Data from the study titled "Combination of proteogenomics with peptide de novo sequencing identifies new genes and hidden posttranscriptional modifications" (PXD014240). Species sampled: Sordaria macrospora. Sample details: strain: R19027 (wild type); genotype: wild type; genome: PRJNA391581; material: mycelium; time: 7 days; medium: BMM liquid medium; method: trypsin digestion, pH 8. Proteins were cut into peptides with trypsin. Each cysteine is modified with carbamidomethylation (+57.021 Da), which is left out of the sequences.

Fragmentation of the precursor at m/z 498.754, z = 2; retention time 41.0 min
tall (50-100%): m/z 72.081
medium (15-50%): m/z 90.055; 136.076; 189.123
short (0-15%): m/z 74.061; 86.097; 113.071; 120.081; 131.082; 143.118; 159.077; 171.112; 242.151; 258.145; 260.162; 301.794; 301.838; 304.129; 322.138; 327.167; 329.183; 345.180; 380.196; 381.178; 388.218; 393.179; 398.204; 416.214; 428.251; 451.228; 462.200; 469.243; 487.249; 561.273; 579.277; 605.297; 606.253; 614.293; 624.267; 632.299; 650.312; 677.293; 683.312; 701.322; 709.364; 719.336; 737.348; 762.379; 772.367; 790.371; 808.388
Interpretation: GTYASSGLAVA, probability 0.99
Elemental formula: C43H69N11O16 | Monoisotopic mass: 995.4924 Da | Backbone bonds with an ion: 7 of 10 | Taxon: Sordaria macrospora | Precursor neutral mass: 995.493 Da | Specificity: one end was not made by the enzyme | Residues the ladder does not order: G1-T2, S5-G7
Peak assignments:
mz,ion
72.081,immonium V
74.061,immonium T
86.097,immonium L/I
90.055,y1
131.082,a2
136.076,immonium Y
159.077,b2
171.112,y2-H2O
189.123,y2
242.151,y3-H2O
258.145,int(SGL)
260.162,y3
304.129,b3-H2O
322.138,b3
329.183,int(SGLA)
345.180,int(SSGL)
393.179,b4
462.200,b5-H2O
606.253,b7-H2O
624.267,b7
719.336,b8-H2O
737.348,b8
790.371,b9-H2O
808.388,b9